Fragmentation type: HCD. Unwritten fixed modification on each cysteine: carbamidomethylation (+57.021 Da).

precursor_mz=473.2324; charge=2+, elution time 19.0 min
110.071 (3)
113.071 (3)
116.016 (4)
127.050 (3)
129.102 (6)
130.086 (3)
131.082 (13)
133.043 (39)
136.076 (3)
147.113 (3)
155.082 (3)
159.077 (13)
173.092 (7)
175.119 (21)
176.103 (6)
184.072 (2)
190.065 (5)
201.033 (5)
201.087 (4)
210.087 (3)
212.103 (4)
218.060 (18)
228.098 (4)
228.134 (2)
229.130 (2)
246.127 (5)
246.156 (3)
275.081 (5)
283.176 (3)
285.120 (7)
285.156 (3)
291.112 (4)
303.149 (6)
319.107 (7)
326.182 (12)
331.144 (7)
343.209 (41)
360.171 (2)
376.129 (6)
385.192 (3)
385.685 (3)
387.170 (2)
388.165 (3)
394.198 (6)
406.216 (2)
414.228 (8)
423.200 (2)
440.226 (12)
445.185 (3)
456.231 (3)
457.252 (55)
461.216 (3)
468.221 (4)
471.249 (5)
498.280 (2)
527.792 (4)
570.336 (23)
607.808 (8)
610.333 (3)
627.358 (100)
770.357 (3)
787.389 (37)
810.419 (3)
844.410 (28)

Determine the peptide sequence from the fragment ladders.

Precursor m/z = 473.2324, charge = 2+, neutral mass = 944.450 Da.

y series, C-terminal end first, starting from the mass of water plus a proton (19.018):
y1 175.119: +156.101 = R
y2 246.156: +71.037 = A
y3 343.209: +97.053 = P
y4 457.252: +114.043 = N
y5 570.336: +113.084 = L/I
y6 627.358: +57.022 = G
y7 787.389: +160.031 = C(+57.02)
y8 844.410: +57.021 = G
Delta mass, final y ion to intact peptide (MH+): 101.05 = T

The b series goes from the N-terminus, and its starting value is a proton (1.007):
b2 159.077: +158.070 = a gap that could be A + S, or G + T
b3 319.107: +160.030 = C(+57.02)
b4 376.129: +57.022 = G

The assignment is TGCGINPAR, and calculation gives its mass as 944.450 Da. The steps do not tell L from I, so the letters chosen there are not shown by the ladders.

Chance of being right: 99%
Marked peaks: a2 (131.082), immonium C(cam) (133.043), b2 (159.077), y1 (175.119), int. GC-CO (190.065), int. NP (212.103), int. GC (218.060), int. IN (228.134), y4++ (229.130), y2 (246.156), int. GCG (275.081), int. GIN (285.156), a3 (291.112), b3 (319.107), y3-NH3 (326.182), int. CGI (331.144), y3 (343.209), b4 (376.129), y7-NH3++ (385.685), int. GCGI (388.165), y7++ (394.198), y4-NH3 (440.226), int. CGIN (445.185), y4 (457.252), y5 (570.336), y6-NH3 (610.333), y6 (627.358), y7-NH3 (770.357), y7 (787.389), y8 (844.410)